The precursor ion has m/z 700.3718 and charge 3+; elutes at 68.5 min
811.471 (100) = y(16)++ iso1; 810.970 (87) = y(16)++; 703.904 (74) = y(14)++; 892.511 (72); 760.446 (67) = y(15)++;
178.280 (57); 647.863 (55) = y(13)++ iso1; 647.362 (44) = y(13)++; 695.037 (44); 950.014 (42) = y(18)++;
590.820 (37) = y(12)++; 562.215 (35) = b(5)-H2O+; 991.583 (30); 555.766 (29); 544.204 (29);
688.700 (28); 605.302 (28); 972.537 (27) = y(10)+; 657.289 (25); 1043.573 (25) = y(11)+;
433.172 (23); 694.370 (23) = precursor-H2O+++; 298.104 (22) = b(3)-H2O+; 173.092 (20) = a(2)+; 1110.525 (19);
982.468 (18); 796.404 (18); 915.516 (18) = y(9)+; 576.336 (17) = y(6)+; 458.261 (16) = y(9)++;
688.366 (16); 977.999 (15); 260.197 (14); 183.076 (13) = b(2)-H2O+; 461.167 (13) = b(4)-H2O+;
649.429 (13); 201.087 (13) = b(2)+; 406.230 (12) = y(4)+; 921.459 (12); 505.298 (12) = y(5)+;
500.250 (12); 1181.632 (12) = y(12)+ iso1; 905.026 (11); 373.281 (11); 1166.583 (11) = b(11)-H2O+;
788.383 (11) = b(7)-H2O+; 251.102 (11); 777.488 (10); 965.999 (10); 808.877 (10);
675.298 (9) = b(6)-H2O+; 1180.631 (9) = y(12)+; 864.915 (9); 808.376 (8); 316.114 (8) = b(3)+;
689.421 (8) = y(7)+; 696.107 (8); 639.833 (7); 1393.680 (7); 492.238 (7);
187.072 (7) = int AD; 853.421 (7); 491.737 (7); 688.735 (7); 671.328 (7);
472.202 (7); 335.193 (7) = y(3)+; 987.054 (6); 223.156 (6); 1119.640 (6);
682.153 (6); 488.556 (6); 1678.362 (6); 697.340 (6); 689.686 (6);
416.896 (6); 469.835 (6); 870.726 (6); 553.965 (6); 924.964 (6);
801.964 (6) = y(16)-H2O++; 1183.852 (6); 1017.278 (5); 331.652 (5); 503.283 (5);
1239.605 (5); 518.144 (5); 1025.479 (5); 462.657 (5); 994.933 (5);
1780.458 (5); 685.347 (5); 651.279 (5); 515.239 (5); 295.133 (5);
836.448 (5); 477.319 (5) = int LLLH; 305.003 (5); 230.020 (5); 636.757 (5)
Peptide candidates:
* EADYTLLLHAGPEIAVASTK, confident
Mods: none; Intensity explained: 51%

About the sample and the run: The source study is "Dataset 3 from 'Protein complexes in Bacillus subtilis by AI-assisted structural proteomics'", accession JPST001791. Material from Bacillus subtilis subsp. subtilis str. 168 was analysed. Sample details: strain: 168; material: cells, soluble proteome; treatment: in-cell crosslinking with DSSO; extract: crosslinked peptides enriched by cation exchange and size exclusion chromatography. Proteins were subjected to digestion with trypsin. The instrument was Orbitrap Fusion Lumos.